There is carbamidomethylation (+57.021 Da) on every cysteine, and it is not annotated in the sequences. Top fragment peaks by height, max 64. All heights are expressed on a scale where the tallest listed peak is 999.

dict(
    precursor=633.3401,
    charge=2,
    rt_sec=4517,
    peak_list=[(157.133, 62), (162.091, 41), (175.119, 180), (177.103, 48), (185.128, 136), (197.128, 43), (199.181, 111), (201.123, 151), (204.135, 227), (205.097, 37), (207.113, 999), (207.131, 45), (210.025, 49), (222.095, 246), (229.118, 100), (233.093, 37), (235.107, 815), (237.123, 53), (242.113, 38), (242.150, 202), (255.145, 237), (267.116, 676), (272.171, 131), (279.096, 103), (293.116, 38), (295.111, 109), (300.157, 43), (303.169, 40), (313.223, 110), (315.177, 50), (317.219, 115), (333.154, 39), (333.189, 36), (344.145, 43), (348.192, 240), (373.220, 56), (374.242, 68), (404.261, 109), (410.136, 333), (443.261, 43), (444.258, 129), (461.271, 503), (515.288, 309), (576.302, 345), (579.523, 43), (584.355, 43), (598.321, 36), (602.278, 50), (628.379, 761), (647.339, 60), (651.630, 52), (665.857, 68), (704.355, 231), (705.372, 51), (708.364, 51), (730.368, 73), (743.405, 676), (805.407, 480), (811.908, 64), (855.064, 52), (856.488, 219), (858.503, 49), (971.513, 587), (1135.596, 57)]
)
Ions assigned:
- 204.135: y2
- 317.219: y3
- 374.242: y4
- 576.302: y6
- 647.339: y7
- 704.355: y8
- 235.107: b2
- 348.192: b3
- 461.271: b4
- 805.407: b8
- 443.261: b4-H2O
- 207.113: a2
Hits:
1. SFLITGAN(+0.98)SGIGK	almost certain
Molecular formula: C56H92N14O19; Theoretical neutral mass: 1264.6663 Da; Residues whose order the peaks leave open: S1-F2, G12-K13

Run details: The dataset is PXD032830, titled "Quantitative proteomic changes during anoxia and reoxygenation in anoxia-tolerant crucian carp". Experimental condition: organism: Carassius carassius. Enzymatic digestion was performed using trypsin. The spectra were recorded on Q Exactive.